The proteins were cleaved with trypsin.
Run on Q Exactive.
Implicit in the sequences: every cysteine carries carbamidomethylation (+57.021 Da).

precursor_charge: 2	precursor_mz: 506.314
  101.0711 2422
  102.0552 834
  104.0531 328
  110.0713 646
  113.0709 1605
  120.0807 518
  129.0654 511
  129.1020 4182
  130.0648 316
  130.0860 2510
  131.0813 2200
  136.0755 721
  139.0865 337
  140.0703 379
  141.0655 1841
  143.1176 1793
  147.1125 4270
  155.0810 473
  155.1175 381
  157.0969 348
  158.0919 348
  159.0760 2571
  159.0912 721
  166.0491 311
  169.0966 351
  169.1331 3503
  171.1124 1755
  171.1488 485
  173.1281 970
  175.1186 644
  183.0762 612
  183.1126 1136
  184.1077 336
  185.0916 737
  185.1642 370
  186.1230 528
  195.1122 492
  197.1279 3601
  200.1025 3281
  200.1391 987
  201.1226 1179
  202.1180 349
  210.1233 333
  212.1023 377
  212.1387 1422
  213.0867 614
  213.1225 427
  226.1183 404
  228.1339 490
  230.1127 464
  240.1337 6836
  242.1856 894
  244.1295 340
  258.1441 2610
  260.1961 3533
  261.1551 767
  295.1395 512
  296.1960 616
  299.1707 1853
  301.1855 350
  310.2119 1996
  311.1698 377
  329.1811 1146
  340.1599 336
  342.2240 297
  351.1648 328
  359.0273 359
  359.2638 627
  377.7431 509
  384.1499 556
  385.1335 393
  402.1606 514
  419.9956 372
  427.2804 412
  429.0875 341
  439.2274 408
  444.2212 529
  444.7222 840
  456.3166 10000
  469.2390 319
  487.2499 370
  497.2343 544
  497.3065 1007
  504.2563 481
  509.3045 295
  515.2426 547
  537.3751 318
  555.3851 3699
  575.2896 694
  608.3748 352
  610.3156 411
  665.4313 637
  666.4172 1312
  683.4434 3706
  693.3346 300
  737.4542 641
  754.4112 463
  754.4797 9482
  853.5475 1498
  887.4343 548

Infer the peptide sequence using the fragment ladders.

The precursor ion at m/z 506.314 carries charge 2+, so its neutral mass is 1010.613 Da.

y ladder, starting at 19.018 for water plus a proton, read from the C-terminus:
y1 147.1125: +128.0947 = K
y2 260.1961: +113.0836 = L/I
y3 359.2638: +99.0677 = V
y4 456.3166: +97.0528 = P
y5 555.3851: +99.0685 = V
y6 683.4434: +128.0583 = Q
y7 754.4797: +71.0363 = A
y8 853.5475: +99.0678 = V
Last y ion to MH+: 158.07 = a gap that may be A + S, or G + T (this step gives no order)

b ions read from the N-terminal end; the starting point is a proton (1.007):
b2 159.0760: +158.0687 = a gap that may be A + S, or G + T (this step gives no order)
b3 258.1441: +99.0681 = V
b4 329.1811: +71.0370 = A

Sequence with mass gaps: (158.0687 Da)VAQVPVLK. L stands for leucine or isoleucine, which have the same mass.

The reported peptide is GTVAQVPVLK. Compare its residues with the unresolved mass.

158.0687 = GT (calculated 158.069)
The peptide's calculated mass is 1010.612 Da.

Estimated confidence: 99%
Identified fragments: {"101.07": "imm. Q", "129.10": "y1-H2O", "130.09": "y1-NH3", "131.08": "a2", "141.07": "b2-H2O", "143.12": "internal VA-CO", "147.11": "y1", "159.08": "b2", "169.13": "internal VP-CO", "171.11": "internal VA", "173.13": "internal TV-CO", "183.11": "internal TV-H2O", "197.13": "internal VP", "200.10": "internal AQ", "200.14": "internal QV-CO", "201.12": "internal TV", "228.13": "internal QV", "240.13": "b3-H2O", "242.19": "y2-H2O", "258.14": "b3", "260.20": "y2", "296.20": "internal VPV", "299.17": "internal VAQ", "301.19": "a4", "310.21": "internal PVL", "311.17": "b4-H2O", "329.18": "b4", "342.22": "y6++", "359.26": "y3", "377.74": "y7++", "427.28": "y8++", "439.23": "b5-H2O", "456.32": "y4", "497.31": "parent-H2O++", "555.39": "y5", "666.42": "y6-NH3", "683.44": "y6", "737.45": "y7-NH3", "754.48": "y7", "853.55": "y8"}